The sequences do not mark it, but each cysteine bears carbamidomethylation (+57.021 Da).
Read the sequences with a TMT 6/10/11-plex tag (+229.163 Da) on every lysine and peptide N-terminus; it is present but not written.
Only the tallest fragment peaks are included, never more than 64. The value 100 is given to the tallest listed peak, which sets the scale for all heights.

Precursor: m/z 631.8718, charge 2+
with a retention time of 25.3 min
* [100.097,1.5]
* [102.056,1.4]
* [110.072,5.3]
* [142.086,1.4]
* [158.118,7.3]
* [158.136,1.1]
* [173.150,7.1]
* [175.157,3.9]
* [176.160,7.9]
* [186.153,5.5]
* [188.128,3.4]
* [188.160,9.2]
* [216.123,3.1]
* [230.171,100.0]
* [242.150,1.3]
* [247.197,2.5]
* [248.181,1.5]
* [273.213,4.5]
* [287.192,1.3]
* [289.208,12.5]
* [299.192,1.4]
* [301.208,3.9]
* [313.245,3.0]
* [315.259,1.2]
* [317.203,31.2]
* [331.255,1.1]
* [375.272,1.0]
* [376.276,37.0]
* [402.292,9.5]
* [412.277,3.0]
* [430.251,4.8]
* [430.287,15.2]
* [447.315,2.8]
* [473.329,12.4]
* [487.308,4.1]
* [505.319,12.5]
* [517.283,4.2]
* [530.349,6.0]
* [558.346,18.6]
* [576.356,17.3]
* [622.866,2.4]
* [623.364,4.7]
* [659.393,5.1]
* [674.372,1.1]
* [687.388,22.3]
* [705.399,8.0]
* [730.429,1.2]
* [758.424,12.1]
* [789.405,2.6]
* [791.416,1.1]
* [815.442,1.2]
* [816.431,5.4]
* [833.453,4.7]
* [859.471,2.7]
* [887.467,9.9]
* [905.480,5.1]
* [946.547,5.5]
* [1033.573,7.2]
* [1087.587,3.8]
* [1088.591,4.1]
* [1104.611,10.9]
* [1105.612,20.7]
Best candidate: SLQEAEK (low, 50%) or SIQEAEK (low, 50%)
Neutral mass: 1261.729 Da
Explained peaks for the first candidate:
| m/z | ion |
|---|---|
| 102.056 | Imm-E |
| 230.171 | cleaved tag |
| 242.150 | internal LQ |
| 289.208 | a1+ |
| 317.203 | b1+ |
| 376.276 | y1+ |
| 402.292 | a2+ |
| 412.277 | b2-H2O+ |
| 430.287 | b2+ |
| 487.308 | y2-H2O+ |
| 505.319 | y2+ |
| 530.349 | a3+ |
| 558.346 | b3+ |
| 576.356 | y3+ |
| 622.866 | parent-H2O++ |
| 623.364 | parent-NH3++ |
| 659.393 | a4+ |
| 687.388 | b4+ |
| 705.399 | y4+ |
| 730.429 | a5+ |
| 758.424 | b5+ |
| 815.442 | y5-H2O+ |
| 816.431 | y5-NH3+ |
| 833.453 | y5+ |
| 859.471 | a6+ |
| 887.467 | b6+ |
| 946.547 | y6+ |

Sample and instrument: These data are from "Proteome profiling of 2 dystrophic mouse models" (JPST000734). Sample: Mus musculus. Recorded for this sample: strain: C57BL/6 background; material: tibialis anterior muscle; health: mixed: healthy and Duchenne muscular dystrophy models; time: 80 weeks of age; multiplexed genotypes: wild type, mdx, mdx52 (3 mice each); fraction: IEF fraction 56. Digestion enzyme: trypsin. Precursors were fragmented using HCD; instrument: Q Exactive.